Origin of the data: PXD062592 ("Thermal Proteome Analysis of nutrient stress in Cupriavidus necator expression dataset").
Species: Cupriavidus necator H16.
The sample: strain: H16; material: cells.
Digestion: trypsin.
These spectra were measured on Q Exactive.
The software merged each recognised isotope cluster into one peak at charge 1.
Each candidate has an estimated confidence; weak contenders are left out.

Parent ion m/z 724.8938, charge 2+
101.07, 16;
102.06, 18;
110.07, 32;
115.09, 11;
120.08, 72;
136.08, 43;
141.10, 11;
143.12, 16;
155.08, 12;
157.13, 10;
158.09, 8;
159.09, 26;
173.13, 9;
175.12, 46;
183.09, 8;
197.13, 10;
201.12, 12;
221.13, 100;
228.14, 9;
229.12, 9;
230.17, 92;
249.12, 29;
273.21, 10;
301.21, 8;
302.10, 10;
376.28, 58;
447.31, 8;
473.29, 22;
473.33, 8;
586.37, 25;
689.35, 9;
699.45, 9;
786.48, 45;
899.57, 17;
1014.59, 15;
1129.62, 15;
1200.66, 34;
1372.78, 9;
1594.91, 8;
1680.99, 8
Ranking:
1) TFADDLSIIGGLAR [0.99]
Mods: none | Chemical formula: C64H105N17O21 | Calculated monoisotopic mass: 1447.7671 Da | Mass error: +4.1 ppm | Protein's organism: Cupriavidus necator | Precursor neutral mass: 1447.773 Da | Order not fixed by the main ion series: T1-F2, G10-A13
Annotation:
ion	m/z
y1	175.12
y5	473.29
y6	586.37
y7	699.45
y8	786.48
y9	899.57
y10	1014.59
y11	1129.62
y12	1200.66
b2	249.12
y1-NH3	158.09
a2	221.13
internal LS-CO	173.13
internal LS	201.12
internal IGG	228.14
internal DL	229.12
internal ADD	302.10
Imm-F	120.08